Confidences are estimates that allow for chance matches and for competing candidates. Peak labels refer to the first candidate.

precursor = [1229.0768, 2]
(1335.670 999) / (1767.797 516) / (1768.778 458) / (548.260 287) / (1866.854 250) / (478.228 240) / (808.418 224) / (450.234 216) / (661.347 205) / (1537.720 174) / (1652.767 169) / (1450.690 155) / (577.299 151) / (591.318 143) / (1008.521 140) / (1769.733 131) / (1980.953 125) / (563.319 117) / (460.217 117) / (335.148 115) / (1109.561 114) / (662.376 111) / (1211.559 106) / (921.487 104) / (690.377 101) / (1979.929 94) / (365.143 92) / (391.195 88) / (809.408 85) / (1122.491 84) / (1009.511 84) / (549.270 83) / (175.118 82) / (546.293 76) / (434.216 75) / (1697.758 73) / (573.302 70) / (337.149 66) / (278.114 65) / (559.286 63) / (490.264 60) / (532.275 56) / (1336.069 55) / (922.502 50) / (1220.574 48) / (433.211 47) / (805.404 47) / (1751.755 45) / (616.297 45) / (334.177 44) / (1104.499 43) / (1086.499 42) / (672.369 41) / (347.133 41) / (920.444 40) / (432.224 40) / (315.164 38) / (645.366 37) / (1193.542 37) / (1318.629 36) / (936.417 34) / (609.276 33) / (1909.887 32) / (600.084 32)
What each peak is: 175.118 (y1) | 335.148 (y2) | 434.216 (y3) | 548.260 (y4) | 661.347 (y5) | 808.418 (y6) | 921.487 (y7) | 1008.521 (y8) | 1109.561 (y9) | 1335.670 (y11) | 1450.690 (y12) | 1537.720 (y13) | 1652.767 (y14) | 1767.797 (y15) | 1866.854 (y16) | 1979.929 (y17) | 315.164 (b4) | 478.228 (b5) | 591.318 (b6) | 690.377 (b7) | 805.404 (b8) | 920.444 (b9) | 1122.491 (b11) | 1909.887 (b18) | 1318.629 (y11-NH3) | 460.217 (b5-H2O) | 573.302 (b6-H2O) | 672.369 (b7-H2O) | 1104.499 (b11-H2O) | 450.234 (a5) | 563.319 (a6) | 1220.574 (precursor-NH3²⁺) | 278.114 (internal GGY) | 334.177 (internal GYL) | 365.143 (internal SGGY) | 391.195 (internal GGYL)
Matches:
1. LSGGYLVDDSDPETSLFINVC(+57.02)R	99%
Modified residues: carbamidomethylation on C21
Monoisotopic mass: 2456.1530 Da
Bonds covered: 17 of 21
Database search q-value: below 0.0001
Order not fixed by the main ion series: L1-G4, P12-E13

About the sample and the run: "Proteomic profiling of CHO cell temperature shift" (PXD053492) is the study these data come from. Derived from Cricetulus griseus. Experimental condition: strain: CHO-K1 (monoclonal antibody producing); material: cells; medium: SFM-II; treatment: 37 °C (no shift). Cleaved with trypsin. Tandem mass spectra were obtained on Orbitrap Eclipse by means of HCD fragmentation.